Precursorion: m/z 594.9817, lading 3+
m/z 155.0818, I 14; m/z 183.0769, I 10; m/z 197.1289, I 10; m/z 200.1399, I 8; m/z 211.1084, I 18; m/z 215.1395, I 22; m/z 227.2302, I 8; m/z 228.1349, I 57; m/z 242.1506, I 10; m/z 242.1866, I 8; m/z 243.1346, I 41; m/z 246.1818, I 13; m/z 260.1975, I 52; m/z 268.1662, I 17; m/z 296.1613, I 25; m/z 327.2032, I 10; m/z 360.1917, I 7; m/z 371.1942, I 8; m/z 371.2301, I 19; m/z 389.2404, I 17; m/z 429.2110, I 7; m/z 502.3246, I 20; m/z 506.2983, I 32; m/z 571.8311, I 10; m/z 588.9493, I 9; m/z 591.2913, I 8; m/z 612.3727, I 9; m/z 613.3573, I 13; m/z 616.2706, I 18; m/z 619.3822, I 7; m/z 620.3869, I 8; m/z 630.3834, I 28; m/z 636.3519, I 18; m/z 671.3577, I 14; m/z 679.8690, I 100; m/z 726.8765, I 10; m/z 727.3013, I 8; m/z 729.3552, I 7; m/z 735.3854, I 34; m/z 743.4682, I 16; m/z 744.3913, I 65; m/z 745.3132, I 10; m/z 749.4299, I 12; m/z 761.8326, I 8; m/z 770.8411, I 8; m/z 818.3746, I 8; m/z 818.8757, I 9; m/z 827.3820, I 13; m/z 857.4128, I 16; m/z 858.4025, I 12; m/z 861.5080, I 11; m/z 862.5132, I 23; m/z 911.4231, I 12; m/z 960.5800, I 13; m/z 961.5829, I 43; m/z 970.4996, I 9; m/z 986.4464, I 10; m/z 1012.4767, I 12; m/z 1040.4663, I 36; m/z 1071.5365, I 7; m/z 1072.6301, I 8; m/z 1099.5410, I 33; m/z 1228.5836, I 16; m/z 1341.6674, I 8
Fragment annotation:
y(2)+ 260.1975
y(3)+ 389.2404
y(4)+ 502.3246
y(5)+ 630.3834
y(6)+ 743.4682
y(9)++ 571.8311
y(10)++ 636.3519
y(11)++ 679.8690
y(12)++ 744.3913
b(2)+ 183.0769
b(3)+ 296.1613
b(8)+ 911.4231
b(9)+ 1040.4663
y(2)-H2O+ 242.1866
y(3)-H2O+ 371.2301
y(5)-H2O+ 612.3727
y(5)-NH3+ 613.3573
y(11)-NH3++ 671.3577
y(12)-H2O++ 735.3854
a(2)+ 155.0818
a(3)+ 268.1662
a(9)+ 1012.4767
int(LE-CO) 215.1395
int(LQ) 242.1506
int(LE) 243.1346
int(ELQ) 371.1942
Leading candidate: [Gln->pyro-Glu]-QALESERNELQIELK
Reliability: 99%
Modified residues: cyclisation to pyroglutamate on the N-terminus
Calculated mass: 1781.9159 Da
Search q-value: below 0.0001
Species: Danio rerio
Measured neutral mass: 1781.923 Da
Probably mixed in: VQVLELPYVK/2 at m/z 594.36, with b(2)+ 228.1349, y(2)+ 246.1818, b(3)+ 327.2032, y(4)+ 506.2983, y(5)+ 619.3822, y(7)+ 861.5080, y(8)+ 960.5800

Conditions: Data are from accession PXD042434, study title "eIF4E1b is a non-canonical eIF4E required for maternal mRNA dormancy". Taxonomy: Danio rerio. The protease used was trypsin. Fragmentation by HCD.